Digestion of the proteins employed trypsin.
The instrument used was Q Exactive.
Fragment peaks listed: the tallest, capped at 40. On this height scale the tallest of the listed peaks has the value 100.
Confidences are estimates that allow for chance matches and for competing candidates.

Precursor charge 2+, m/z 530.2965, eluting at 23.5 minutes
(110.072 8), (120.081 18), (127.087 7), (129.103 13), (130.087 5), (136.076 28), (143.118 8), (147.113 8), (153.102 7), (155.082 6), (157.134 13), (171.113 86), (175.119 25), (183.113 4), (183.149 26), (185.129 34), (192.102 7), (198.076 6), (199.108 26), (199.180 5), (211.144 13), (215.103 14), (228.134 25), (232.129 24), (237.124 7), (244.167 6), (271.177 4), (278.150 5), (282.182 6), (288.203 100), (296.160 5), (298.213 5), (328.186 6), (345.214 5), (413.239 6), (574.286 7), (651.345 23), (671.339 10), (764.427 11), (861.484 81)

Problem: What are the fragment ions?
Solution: 288.203 = y2; 171.113 = a2; 861.484 = y7; 199.108 = b2; 183.149 = internal PL-CO; 175.119 = y1; 651.345 = y5; 120.081 = immonium F; 211.144 = internal PL; 764.427 = y6; 671.339 = internal PPLFTD; 574.286 = internal PLFTD; 296.160 = b3; 278.150 = b3-H2O; 271.177 = y2-NH3

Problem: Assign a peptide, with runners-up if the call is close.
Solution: TPPLFTDLR
Est. probability: 0.99

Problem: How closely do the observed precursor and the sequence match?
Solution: Calc. m/z 530.2953, error +2.3 ppm.

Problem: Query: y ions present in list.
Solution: y1, y2, y5, y6 and y7.

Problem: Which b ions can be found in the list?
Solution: b2 and b3.